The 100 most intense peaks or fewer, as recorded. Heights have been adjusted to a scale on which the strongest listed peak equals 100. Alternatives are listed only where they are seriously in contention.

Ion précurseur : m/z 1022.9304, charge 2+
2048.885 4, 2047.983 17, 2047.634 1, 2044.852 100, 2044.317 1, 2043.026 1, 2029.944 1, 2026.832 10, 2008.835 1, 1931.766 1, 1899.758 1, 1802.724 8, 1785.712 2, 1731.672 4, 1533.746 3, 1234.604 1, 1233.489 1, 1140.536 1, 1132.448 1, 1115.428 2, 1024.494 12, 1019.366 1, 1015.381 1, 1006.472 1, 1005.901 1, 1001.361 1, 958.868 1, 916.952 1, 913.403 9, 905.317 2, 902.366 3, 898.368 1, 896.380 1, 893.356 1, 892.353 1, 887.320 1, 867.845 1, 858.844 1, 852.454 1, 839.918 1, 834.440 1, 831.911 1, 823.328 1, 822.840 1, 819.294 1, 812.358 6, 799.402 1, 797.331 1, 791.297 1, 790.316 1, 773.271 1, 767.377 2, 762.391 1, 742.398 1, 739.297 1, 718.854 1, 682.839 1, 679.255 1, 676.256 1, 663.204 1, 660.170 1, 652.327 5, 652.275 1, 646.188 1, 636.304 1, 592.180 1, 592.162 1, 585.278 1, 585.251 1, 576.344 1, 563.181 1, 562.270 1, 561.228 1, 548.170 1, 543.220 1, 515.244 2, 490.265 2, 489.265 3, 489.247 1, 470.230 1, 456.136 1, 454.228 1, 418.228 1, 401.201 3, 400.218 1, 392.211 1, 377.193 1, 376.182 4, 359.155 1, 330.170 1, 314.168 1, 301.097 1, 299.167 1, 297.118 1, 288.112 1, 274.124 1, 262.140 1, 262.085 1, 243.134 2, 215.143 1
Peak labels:
y2 +DK 262.14
y3 +N 376.18
y4 +L 489.27
y5 +Y 652.33
y6 +C[Carbamidomethyl] 812.36
y7 +T 913.40
y9 +NI 1140.54
y13++ 822.84
y14 +S 1731.67
y15 +A 1802.72
y16 +E 1931.77
b2 +IE 243.13
b3 +A 314.17
b4 +S 401.20
b5 +C[Carbamidomethyl] 561.23
b6 +D 676.26
b8 +ND 905.32
b9 +N 1019.37
b10 +I 1132.45
b11 +T 1233.49
y3-NH3 359.16
y7-NH3 896.38
y15-NH3 1785.71
b5-H2O 543.22
b7-NH3 773.27
b8-H2O 887.32
b9-H2O 1001.36
b10-NH3 1115.43
precursor 2044.85
y4 isotope 490.27
Likeliest peptide: IEASC[Carbamidomethyl]DNDNITC[Carbamidomethyl]YLNDK
Match confidence: 99%
Competing matches: n/a
Modified residues: carbamidomethylation on C5 and carbamidomethylation on C12
Chemical formula: C82H129N23O34S2
Explained intensity: 67%
From protein: Uncharacterized protein (Amuc_2153, B2UPT3)
Species: Akkermansia muciniphila
Measured neutral mass: 2043.846 Da
Residues whose order the peaks leave open: N7-D8, D16-K17

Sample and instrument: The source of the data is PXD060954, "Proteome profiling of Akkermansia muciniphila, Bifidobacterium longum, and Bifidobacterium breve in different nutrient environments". The biological source of the sample is Akkermansia muciniphila ATCC BAA-835. Experimental condition: strain: ATCC BAA-835; treatment: monoculture; medium: BHI base medium; material: cell pellet; time: 24 h. Enzymatic digestion was performed using trypsin. The instrument used was timsTOF Pro.